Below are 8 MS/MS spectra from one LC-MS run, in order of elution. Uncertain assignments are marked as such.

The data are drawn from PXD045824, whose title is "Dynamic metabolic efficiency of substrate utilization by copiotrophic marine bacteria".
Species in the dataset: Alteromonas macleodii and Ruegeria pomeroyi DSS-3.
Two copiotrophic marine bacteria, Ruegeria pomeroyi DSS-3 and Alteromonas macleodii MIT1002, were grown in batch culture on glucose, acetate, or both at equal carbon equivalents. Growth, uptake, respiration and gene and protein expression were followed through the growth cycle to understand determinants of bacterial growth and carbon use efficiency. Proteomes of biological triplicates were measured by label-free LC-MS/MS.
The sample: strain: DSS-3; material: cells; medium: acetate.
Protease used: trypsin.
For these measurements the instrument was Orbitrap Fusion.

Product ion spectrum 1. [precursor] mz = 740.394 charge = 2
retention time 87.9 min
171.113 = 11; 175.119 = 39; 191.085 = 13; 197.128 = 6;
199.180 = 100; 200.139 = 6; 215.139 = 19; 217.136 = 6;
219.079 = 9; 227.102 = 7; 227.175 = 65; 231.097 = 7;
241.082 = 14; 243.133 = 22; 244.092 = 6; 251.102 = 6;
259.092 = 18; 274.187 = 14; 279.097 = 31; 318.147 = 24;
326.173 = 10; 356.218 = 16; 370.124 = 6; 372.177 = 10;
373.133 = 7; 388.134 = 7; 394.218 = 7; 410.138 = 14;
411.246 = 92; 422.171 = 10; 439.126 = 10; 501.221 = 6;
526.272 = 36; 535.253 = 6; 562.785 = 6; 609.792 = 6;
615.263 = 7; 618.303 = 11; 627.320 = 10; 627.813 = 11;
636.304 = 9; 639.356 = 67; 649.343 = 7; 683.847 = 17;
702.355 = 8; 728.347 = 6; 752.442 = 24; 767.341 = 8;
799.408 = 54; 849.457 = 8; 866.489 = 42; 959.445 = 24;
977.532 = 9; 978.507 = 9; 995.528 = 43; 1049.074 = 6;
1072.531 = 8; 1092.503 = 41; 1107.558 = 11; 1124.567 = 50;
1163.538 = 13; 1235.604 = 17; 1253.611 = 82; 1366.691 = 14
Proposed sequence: ILEEENILDHVR
ID confidence: tentative, 50%
Not ruled out: ILEEENIIDHVR - tentative, 50%
I/L variants: identical fragment masses.
Neutral mass: 1478.773 Da
Matched peaks, assuming the first:
m/z 175.12: y_1
m/z 199.18: a_2
m/z 215.14: internal-LE-CO
m/z 227.18: b_2
m/z 231.10: internal-EE-CO
m/z 241.08: internal-EE-H2O
m/z 243.13: internal-LE
m/z 244.09: internal-EN
m/z 259.09: internal-EE
m/z 274.19: y_2
m/z 356.22: b_3
m/z 370.12: internal-EEE-H2O
m/z 372.18: internal-LEE
m/z 373.13: internal-EEN
m/z 388.13: internal-EEE
m/z 394.22: y_3-NH3
m/z 411.25: y_3
m/z 501.22: internal-LEEE
m/z 526.27: y_4
m/z 562.79: y_9^2
m/z 618.30: y_10-H2O^2
m/z 639.36: y_5
m/z 683.85: y_11^2
m/z 728.35: b_6
m/z 752.44: y_6
m/z 849.46: y_7-NH3
m/z 866.49: y_7
m/z 978.51: y_8-NH3
m/z 995.53: y_8
m/z 1124.57: y_9
m/z 1235.60: y_10-H2O
m/z 1253.61: y_10
m/z 1366.69: y_11
Probable co-eluting peptide: YDMIC(cam)PPNSAWK [z=2] - b_2 279.10, b_3 410.14, y_6 702.36, y_7 799.41, y_8 959.45

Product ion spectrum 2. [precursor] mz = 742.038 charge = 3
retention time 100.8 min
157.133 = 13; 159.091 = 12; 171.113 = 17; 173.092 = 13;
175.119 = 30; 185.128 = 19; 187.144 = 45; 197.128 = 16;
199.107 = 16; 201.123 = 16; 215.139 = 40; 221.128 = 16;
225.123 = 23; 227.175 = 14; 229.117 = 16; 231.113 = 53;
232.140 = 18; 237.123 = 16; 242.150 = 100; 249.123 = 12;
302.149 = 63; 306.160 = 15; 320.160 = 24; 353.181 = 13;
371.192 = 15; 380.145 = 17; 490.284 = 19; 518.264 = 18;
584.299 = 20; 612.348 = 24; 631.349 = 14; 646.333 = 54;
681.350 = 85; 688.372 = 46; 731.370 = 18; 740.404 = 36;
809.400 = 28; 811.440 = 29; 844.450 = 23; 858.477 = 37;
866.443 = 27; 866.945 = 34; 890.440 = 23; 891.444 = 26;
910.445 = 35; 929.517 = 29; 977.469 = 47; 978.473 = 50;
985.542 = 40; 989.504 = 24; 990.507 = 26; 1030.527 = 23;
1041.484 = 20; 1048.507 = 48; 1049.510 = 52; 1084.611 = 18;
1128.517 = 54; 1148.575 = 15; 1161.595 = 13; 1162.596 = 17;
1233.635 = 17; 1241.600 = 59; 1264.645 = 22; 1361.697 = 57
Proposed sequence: LTYDPTATPPHWLLEQEGR
ID confidence: firm, 99%
Modified residues: none
Explained intensity: 29%
Neutral mass: 2223.092 Da
Residues the ladder does not order: L1-T2, Y3-D4, P5-T8, L14-E17
Matched peaks:
m/z 159.09: imm W
m/z 175.12: y_1
m/z 187.14: a_2
m/z 197.13: b_2-H2O
m/z 215.14: b_2
m/z 232.14: y_2
m/z 353.18: internal-LEQ-H2O
m/z 371.19: internal-LEQ
m/z 380.15: internal-TYD
m/z 584.30: y_9^2
m/z 681.35: y_11^2
m/z 731.37: y_6
m/z 809.40: y_14-NH3^2
m/z 844.45: y_7
m/z 866.44: y_15^2
m/z 866.95: y_15^2+i
m/z 1030.53: y_8
m/z 1264.65: y_10
m/z 1361.70: y_11
Probable co-eluting peptide: FTALASGEVDMLAR [z=2] - b_2 249.12, b_3 320.16, y_4 490.28, y_8 890.44, y_9 977.47, y_10 1048.51, y_11 1161.60

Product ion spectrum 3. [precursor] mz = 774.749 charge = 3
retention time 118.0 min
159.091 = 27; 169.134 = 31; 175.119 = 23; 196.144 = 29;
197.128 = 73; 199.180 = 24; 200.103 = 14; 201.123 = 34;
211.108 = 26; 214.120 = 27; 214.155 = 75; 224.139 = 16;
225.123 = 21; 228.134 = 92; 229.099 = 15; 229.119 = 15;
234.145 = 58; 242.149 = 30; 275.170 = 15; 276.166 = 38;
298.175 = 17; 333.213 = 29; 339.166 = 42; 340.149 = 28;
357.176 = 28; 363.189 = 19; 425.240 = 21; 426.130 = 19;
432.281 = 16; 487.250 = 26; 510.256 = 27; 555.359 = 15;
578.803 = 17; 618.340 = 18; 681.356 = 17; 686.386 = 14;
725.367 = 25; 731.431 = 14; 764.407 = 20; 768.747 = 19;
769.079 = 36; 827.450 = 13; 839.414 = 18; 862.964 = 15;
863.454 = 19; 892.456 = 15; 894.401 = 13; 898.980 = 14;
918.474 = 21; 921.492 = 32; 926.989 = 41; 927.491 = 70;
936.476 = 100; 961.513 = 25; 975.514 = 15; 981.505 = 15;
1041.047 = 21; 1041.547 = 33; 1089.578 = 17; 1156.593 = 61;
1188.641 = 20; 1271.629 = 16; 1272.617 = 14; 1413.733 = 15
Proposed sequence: QIDIGAALQSHVQTELGEVVSK
ID confidence: firm, 99%
Modified residues: none
Explained intensity: 43%
Neutral mass: 2321.225 Da
Residues the ladder does not order: Q1-I2, G5-A6, L8-H11, T14-E15, G17-E18, S21-K22
Matched peaks:
m/z 200.10: internal-GAA
m/z 214.16: a_2
m/z 224.14: b_2-H2O
m/z 225.12: b_2-NH3
m/z 234.15: y_2
m/z 242.15: b_2
m/z 333.21: y_3
m/z 339.17: b_3-H2O
m/z 340.15: b_3-NH3
m/z 357.18: b_3
m/z 432.28: y_4
m/z 510.26: b_5-NH3
m/z 618.34: y_6
m/z 681.36: b_13^2
m/z 731.43: y_7
m/z 768.75: parent-H2O^3
m/z 769.08: parent-NH3^3
m/z 827.45: y_15^2
m/z 862.96: y_16^2
m/z 918.47: y_18-NH3^2
m/z 926.99: y_18^2
m/z 927.49: y_18^2+i
m/z 961.51: y_9
m/z 1041.05: y_20^2
m/z 1041.55: y_20^2+i
m/z 1089.58: y_10
m/z 1188.64: y_11

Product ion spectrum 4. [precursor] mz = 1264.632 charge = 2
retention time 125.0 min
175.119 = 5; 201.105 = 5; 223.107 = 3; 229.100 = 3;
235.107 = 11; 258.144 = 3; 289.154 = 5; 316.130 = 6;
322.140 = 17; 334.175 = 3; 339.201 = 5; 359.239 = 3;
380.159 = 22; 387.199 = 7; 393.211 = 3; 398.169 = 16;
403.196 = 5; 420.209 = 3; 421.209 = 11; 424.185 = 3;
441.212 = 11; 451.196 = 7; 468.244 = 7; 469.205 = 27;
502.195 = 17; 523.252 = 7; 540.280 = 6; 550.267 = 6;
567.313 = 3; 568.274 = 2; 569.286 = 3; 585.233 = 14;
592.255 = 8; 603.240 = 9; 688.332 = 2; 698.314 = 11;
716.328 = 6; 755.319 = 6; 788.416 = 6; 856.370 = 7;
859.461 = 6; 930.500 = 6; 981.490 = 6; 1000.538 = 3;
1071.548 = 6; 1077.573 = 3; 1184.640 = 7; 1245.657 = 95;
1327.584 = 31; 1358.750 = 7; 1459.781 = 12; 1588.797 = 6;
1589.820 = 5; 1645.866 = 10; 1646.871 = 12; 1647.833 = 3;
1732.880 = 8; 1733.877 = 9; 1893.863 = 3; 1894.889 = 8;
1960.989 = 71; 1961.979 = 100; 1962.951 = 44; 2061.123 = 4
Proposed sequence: FSYAVPMSGETIPAFAAAQTEALR
ID confidence: firm, 99%
Modified residues: none
Explained intensity: 70%
Neutral mass: 2527.249 Da
Residues the ladder does not order: F1-S2, P6-M7, G9-E10, P13-A14, A18-E21, A22-L23
Matched peaks:
m/z 175.12: y_1
m/z 201.11: internal-PM-CO
m/z 229.10: internal-PM
m/z 235.11: b_2
m/z 316.13: internal-PMS
m/z 322.14: internal-SYA
m/z 334.18: internal-YAV
m/z 359.24: y_3
m/z 380.16: b_3-H2O
m/z 387.20: internal-PAFA
m/z 398.17: b_3
m/z 421.21: internal-SYAV
m/z 441.21: a_4
m/z 451.20: b_4-H2O
m/z 469.21: b_4
m/z 502.20: internal-PMSGE
m/z 540.28: a_5
m/z 550.27: b_5-H2O
m/z 568.27: b_5
m/z 603.24: internal-PMSGET
m/z 788.42: y_7
m/z 859.46: y_8
m/z 930.50: y_9
m/z 1077.57: y_10
m/z 1245.66: y_12
m/z 1358.75: y_13
m/z 1459.78: y_14
m/z 1645.87: y_16
m/z 1646.87: y_16+i
m/z 1732.88: y_17
m/z 1733.88: y_17+i
m/z 1960.99: y_19
m/z 1961.98: y_19+i

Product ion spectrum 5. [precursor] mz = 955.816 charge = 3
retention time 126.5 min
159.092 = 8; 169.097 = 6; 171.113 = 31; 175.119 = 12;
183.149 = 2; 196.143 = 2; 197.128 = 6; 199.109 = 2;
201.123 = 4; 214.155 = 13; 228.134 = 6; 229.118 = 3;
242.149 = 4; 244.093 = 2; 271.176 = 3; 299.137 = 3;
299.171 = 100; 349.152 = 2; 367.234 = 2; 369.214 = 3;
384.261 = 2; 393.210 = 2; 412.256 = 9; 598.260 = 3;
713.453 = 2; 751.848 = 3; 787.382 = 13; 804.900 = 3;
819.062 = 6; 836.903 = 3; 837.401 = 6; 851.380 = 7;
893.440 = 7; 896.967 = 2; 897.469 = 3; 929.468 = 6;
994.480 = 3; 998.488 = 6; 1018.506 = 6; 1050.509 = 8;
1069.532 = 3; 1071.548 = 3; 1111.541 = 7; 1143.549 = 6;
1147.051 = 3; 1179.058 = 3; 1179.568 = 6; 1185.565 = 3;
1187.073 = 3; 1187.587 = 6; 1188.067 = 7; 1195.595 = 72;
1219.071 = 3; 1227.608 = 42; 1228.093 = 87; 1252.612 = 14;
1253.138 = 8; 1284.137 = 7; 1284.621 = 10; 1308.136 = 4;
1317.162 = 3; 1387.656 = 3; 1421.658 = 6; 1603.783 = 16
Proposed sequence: AVQLPAWNEALGLPRPWDQQWSM(ox)R
ID confidence: good, 90%
Modified residues: oxidation on M23
Explained intensity: 58%
Neutral mass: 2864.426 Da
Residues the ladder does not order: A1-V2, N8-A10, G12-L13, P14-D18, Q19-M23
Matched peaks:
m/z 159.09: imm W
m/z 171.11: b_2
m/z 175.12: y_1
m/z 242.15: internal-ALG
m/z 271.18: a_3
m/z 299.17: b_3
m/z 384.26: a_4
m/z 412.26: b_4
m/z 598.26: internal-PAWNE
m/z 751.85: y_11^2
m/z 787.38: y_6-CH4SO
m/z 804.90: y_13-CH4SO^2
m/z 836.90: y_13^2
m/z 837.40: y_13^2+i
m/z 851.38: y_6
m/z 893.44: y_14^2
m/z 1018.51: y_17-CH4SO^2
m/z 1050.51: y_17^2
m/z 1111.54: y_18-CH4SO^2
m/z 1143.55: y_18^2
m/z 1179.06: y_19^2
m/z 1179.57: y_19^2+i
m/z 1195.60: y_20-CH4SO^2
m/z 1219.07: y_20-NH3^2
m/z 1227.61: y_20^2
m/z 1284.14: y_21^2

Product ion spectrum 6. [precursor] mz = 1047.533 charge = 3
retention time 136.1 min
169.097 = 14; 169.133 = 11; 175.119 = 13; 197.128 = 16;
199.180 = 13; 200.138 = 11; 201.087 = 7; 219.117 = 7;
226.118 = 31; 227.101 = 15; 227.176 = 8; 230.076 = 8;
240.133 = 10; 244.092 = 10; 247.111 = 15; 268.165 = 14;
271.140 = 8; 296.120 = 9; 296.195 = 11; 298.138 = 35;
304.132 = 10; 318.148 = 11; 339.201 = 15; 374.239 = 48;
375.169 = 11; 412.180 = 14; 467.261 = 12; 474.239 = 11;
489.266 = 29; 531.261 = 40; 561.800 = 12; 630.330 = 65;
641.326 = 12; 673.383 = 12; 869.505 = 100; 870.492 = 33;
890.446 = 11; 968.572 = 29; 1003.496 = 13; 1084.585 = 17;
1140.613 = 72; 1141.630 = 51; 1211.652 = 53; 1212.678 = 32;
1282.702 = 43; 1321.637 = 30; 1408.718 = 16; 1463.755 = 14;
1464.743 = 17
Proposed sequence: M(ox)VAGVGVPQLTAIMDC(cam)AQAAGDVPVIADGGIK
ID confidence: good, 90%
Modified residues: oxidation on M1 and carbamidomethylation on C16
Explained intensity: 63%
Neutral mass: 3139.577 Da
Residues the ladder does not order: M1-V2, P8-A12, I13-Q18, A20-D22, P24-V25, I26-A27, G29-K32
Matched peaks:
m/z 169.13: internal-VP-CO
m/z 197.13: internal-VP
m/z 219.12: a_2
m/z 226.12: internal-PQ
m/z 230.08: internal-DGG
m/z 244.09: internal-AGD
m/z 247.11: b_2
m/z 271.14: internal-AQA
m/z 296.20: internal-VPV
m/z 318.15: b_3
m/z 339.20: internal-PQL
m/z 374.24: y_4
m/z 375.17: b_4
m/z 467.26: b_6-CH4SO
m/z 474.24: b_5
m/z 489.27: y_5
m/z 531.26: b_6
m/z 561.80: y_12-H2O^2
m/z 630.33: b_7
m/z 673.38: y_7
m/z 869.51: y_9
m/z 968.57: y_10
m/z 1140.61: b_12
m/z 1211.65: y_13
m/z 1282.70: y_14
m/z 1464.74: y_16-NH3

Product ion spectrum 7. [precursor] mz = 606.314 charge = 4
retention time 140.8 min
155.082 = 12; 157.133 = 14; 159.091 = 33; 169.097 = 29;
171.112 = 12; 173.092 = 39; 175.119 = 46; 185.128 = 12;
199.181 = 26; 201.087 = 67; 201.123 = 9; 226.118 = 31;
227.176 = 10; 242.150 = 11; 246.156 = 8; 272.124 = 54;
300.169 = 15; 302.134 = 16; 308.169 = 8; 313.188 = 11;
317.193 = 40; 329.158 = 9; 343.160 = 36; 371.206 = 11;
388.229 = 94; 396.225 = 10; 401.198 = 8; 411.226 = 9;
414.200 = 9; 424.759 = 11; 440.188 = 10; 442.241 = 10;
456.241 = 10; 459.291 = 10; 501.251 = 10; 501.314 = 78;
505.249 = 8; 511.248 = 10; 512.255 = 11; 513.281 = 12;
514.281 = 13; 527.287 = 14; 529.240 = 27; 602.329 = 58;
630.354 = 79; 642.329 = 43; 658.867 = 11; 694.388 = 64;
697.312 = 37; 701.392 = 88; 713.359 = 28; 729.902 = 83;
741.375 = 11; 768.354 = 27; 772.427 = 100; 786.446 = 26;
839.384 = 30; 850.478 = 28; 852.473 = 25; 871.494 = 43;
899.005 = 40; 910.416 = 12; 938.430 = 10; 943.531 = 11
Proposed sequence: AEAAWLAPALNDADAAVAAELAAAR
ID confidence: firm, 99%
Modified residues: none
Explained intensity: 60%
Neutral mass: 2421.227 Da
Residues the ladder does not order: A1-E2, P8-A16
Matched peaks:
m/z 157.13: internal-LA-CO
m/z 159.09: imm W
m/z 169.10: internal-AP
m/z 171.11: internal-AV
m/z 173.09: a_2
m/z 175.12: y_1
m/z 185.13: internal-LA
m/z 201.09: b_2
m/z 242.15: internal-AAV
m/z 246.16: y_2
m/z 272.12: b_3
m/z 300.17: y_3-NH3
m/z 313.19: internal-AAVA
m/z 317.19: y_3
m/z 329.16: internal-AAW
m/z 343.16: b_4
m/z 371.21: y_4-NH3
m/z 388.23: y_4
m/z 396.23: internal-PALN
m/z 414.20: internal-ALND
m/z 442.24: internal-AAWL
m/z 501.31: y_5
m/z 511.25: internal-PALND
m/z 529.24: b_5
m/z 630.35: y_6
m/z 642.33: b_6
m/z 701.39: y_7
m/z 713.36: b_7
m/z 772.43: y_8
m/z 871.49: y_9

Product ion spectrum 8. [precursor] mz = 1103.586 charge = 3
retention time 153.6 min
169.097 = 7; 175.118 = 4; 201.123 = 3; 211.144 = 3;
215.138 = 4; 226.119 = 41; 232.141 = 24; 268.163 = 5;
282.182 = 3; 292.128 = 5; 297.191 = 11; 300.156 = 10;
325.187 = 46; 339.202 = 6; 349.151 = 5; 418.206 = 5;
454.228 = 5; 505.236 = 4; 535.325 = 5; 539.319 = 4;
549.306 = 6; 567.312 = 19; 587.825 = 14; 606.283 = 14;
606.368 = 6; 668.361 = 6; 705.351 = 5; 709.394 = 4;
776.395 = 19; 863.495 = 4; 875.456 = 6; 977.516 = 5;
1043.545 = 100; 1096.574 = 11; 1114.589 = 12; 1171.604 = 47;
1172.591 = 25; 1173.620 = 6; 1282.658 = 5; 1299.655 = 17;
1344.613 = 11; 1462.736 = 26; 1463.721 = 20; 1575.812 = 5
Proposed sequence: EIPQVPLASGLETVLDALYQGAPAVAVTSADGR
ID confidence: good, 90%
Modified residues: none
Explained intensity: 79%
Neutral mass: 3307.736 Da
Residues the ladder does not order: E1-V5, P6-A17, P23-A24, A30-D31
Matched peaks:
m/z 169.10: internal-AP
m/z 175.12: y_1
m/z 201.12: internal-TV
m/z 211.14: internal-IP
m/z 215.14: a_2
m/z 226.12: internal-PQ
m/z 232.14: y_2
m/z 268.16: internal-PAV
m/z 282.18: internal-PLA
m/z 292.13: internal-YQ
m/z 300.16: internal-GLE
m/z 325.19: internal-PQV
m/z 339.20: internal-IPQ
m/z 349.15: internal-YQG
m/z 418.21: y_4
m/z 505.24: y_5
m/z 535.33: internal-PQVPL
m/z 539.32: a_5
m/z 549.31: b_5-H2O
m/z 567.31: b_5
m/z 606.28: y_6
m/z 705.35: y_7
m/z 776.40: y_8
m/z 875.46: y_9
m/z 1043.55: y_11
m/z 1096.57: y_12-H2O
m/z 1114.59: y_12
m/z 1171.60: y_13
m/z 1299.66: y_14
m/z 1462.74: y_15
m/z 1575.81: y_16